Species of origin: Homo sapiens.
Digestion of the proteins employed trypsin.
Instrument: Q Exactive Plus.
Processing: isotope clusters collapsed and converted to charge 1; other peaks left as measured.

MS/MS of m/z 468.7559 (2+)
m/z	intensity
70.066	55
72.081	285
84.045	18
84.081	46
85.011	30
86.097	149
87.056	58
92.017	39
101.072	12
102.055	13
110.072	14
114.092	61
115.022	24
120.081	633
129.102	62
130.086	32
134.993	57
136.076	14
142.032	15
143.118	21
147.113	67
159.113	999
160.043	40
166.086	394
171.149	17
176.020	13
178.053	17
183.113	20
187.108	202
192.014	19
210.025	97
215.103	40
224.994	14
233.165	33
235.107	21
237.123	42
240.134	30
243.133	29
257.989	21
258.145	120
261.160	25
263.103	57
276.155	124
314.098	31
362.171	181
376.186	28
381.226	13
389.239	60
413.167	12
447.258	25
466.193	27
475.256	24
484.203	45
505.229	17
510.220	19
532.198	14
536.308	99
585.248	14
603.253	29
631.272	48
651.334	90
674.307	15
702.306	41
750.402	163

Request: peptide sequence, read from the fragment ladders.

Precursor m/z 468.7559 at 2+ works out to 935.497 Da neutral mass.

y series, read from the C-terminus, starting from water plus a proton (19.018):
y1 147.113: +128.095 = K
y2 276.155: +129.042 = maybe E
y3 389.239: +113.084 = L/I
y4 536.308: +147.069 = F
y5 651.334: +115.026 = D
y6 750.402: +99.068 = V
How far from the last y ion to MH+? 186.10 = possibly S + V

Partial sequence: (186.10 Da)VDFL(129.042 Da)K. Mass does not tell L from I, so L stands for either.

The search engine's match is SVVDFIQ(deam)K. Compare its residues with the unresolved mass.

186.10 = SV (calculated 186.100)
129.042 = Q(deam) (calculated 129.043)
Its calculated mass is 935.496 Da, and the precursor gives 935.497.

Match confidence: secure, 99%
Interpreted peaks: y1 +K at 147.113, y2 +Q(deam) at 276.155, y3 +I at 389.239, y4 +F at 536.308, y5 +D at 651.334, y6 +V at 750.402, b2 +SV at 187.108, y1-H2O at 129.102, y1-NH3 at 130.086, y2-H2O at 258.145, a2 at 159.113, VD internal at 215.103, FI-CO internal at 233.165, DF-CO internal at 235.107, IQ(deam) internal at 243.133, FI internal at 261.160, DF internal at 263.103, VDF internal at 362.171, DFI internal at 376.186, VDFI internal at 475.256, DFIQ(deam) internal at 505.229, imm. V at 72.081, imm. K-NH3 at 84.081, imm. L/I at 86.097, imm. F at 120.081